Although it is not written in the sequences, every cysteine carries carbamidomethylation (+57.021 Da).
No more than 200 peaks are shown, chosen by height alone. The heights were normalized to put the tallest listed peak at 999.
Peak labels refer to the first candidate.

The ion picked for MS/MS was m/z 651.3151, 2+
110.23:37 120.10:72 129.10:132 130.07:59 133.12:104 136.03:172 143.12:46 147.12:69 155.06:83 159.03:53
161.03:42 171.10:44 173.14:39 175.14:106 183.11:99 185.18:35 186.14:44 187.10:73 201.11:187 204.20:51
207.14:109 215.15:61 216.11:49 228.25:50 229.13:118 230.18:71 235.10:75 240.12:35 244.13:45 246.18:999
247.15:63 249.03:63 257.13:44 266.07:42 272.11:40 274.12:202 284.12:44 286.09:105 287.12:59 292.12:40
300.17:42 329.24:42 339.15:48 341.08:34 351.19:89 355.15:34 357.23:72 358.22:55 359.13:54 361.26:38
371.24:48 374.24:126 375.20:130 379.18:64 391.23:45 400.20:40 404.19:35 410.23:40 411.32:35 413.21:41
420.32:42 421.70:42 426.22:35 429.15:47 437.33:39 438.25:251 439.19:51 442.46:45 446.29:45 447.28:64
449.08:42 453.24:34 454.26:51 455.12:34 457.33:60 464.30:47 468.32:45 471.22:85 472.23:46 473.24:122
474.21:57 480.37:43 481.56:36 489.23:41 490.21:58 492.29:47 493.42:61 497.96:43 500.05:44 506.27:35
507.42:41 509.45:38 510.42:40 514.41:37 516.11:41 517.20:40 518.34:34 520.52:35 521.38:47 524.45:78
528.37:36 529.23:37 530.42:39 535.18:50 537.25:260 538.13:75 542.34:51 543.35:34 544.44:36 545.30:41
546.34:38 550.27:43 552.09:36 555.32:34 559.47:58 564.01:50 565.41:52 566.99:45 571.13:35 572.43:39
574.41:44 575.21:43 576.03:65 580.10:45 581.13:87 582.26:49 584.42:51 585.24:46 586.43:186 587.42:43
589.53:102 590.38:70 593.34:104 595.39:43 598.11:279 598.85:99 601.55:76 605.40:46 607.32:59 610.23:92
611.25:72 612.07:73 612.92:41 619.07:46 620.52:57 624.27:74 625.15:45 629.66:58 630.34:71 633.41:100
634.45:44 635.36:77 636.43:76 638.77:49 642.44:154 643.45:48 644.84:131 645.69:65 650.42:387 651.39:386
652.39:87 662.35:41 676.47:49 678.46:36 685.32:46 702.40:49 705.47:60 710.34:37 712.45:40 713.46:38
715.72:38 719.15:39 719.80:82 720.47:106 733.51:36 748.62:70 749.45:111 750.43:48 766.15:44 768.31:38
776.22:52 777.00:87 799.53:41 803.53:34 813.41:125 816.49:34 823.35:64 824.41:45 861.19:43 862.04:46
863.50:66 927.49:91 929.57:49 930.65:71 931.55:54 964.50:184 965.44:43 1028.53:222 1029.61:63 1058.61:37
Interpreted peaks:
147.12	y1 +K
204.20	y2 +G
351.19	y3 +M(ox)
438.25	y4 +S
537.25	y5 +V
813.41	y7 +YI
927.49	y8 +N
1028.53	y9 +T
274.12	b2 +CI
375.20	b3 +T
489.23	b4 +N
129.10	y1-H2O
471.22	b4-H2O
133.12	a1
246.18	a2
642.44	precursor-H2O^2
136.03	Imm-Y
439.19	y4 iso1
538.13	y5 iso1
1029.61	y9 iso1
Peptide: CITNYIVSM(ox)GK [99%]
Modifications: oxidation on M9
Molecular formula: C55H92N14O18S2
Calculated monoisotopic mass: 1300.6155 Da
Intensity explained: 23%
Bond coverage: 8 of 10
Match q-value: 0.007

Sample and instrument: The study covers Rhizobium sp. Leaf68 and Sphingomonas sp. Leaf257. Enzymatic digestion was performed using trypsin. These are HCD spectra acquired on Orbitrap Fusion. Fragment tolerance: 0.5 m/z.